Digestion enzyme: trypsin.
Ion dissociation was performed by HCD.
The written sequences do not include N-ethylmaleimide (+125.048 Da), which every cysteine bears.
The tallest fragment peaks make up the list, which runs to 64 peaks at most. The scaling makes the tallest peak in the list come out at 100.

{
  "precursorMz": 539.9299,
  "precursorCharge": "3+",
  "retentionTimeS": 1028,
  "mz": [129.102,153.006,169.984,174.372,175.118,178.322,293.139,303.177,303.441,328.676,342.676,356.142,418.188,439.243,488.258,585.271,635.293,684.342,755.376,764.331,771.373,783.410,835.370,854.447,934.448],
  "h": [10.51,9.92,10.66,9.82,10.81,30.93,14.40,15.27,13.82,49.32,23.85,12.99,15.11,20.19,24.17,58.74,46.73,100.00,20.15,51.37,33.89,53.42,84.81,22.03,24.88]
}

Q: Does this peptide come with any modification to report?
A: Yes, the peptide is modified: oxidation on M10.

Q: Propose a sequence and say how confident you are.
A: ANRQDVVAEM(ox)NAQR
Estimated confidence: 99%

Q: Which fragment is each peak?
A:
175.118	y1 +R
303.177	y2 +Q
488.258	y4 +NA
635.293	y5 +M(ox)
764.331	y6 +E
835.370	y7 +A
418.188	y7(2+)
934.448	y8 +V
585.271	b5
293.139	b5(2+)
684.342	b6 +V
342.676	b6(2+)
783.410	b7 +V
854.447	b8 +A
771.373	y7-64

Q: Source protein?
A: Pre-mRNA-splicing factor SYF2 (Rt10032_c16g5620, A0A511KMK4, Rhodotorula toruloides), residues 102 to 115 (not unique: other genes encoding it, 2).

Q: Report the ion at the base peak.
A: m/z 684.342 corresponds to b6, i.e. the first 6 residues (ANRQDV), charge 1+.

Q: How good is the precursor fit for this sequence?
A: m/z (calc) = 539.9302; error = -0.6 ppm.

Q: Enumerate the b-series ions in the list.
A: b5, b6, b7 and b8.